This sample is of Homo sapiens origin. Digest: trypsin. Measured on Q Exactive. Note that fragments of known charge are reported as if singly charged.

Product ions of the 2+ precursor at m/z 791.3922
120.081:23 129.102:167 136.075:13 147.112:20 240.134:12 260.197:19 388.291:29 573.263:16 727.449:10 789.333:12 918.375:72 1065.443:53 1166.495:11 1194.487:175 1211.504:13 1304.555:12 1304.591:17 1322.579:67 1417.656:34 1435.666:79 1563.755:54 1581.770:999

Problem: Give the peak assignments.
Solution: {"147.112": "y1 +K", "260.197": "y2 +L", "388.291": "y3 +K", "573.263": "b5", "789.333": "b7 +SE", "918.375": "b8 +E", "1065.443": "b9 +F", "1194.487": "b10 +E", "1322.579": "b11 +K", "1435.666": "b12 +L", "129.102": "y1-H2O", "1417.656": "b12-H2O", "1166.495": "a10", "1581.770": "precursor", "120.081": "imm F"}

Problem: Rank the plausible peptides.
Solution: RGETESEEFEKLK
ID confidence: confident, 99%
Not ruled out: none

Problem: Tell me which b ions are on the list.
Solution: b5, b7, b8, b9, b10, b11 and b12.

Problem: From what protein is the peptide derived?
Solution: Caldesmon (CALD1, Q05682), residues 543 to 555.